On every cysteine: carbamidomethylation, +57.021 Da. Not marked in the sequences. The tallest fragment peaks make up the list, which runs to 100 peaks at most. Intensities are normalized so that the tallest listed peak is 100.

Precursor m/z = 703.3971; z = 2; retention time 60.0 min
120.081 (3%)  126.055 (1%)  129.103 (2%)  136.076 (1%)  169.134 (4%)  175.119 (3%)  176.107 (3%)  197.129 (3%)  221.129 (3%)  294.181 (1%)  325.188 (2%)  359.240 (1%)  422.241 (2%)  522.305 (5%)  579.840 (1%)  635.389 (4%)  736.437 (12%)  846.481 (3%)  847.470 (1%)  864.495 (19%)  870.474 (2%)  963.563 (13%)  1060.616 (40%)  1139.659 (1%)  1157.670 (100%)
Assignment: FTPPVQTLYALR
How sure: confident
Molecular formula: C67H104N16O17
Calculated monoisotopic mass: 1404.7765 Da
Precursor error: +2.2 ppm
Bond coverage: 9 of 11
Protein match: 2-aminoethylphosphonate--pyruvate transaminase (FUT82_08635, A0A0B7GPP9)
Residues: 489-500
Peak identities: 120.081 (immonium F), 136.076 (immonium Y), 169.134 (int. PV-CO), 175.119 (y1), 197.129 (int. PV), 221.129 (a2), 294.181 (int. PPV), 325.188 (int. PVQ), 359.240 (y3), 422.241 (int. PPVQ), 522.305 (y4), 635.389 (y5), 736.437 (y6), 846.481 (y7-H2O), 847.470 (y7-NH3), 864.495 (y7), 963.563 (y8), 1060.616 (y9), 1139.659 (y10-H2O), 1157.670 (y10)

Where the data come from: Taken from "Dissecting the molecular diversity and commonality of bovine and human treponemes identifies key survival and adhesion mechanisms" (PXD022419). Experimental condition: organism: Treponema phagedenis; material: cell pellet. Protease: trypsin. Data acquired on Q Exactive.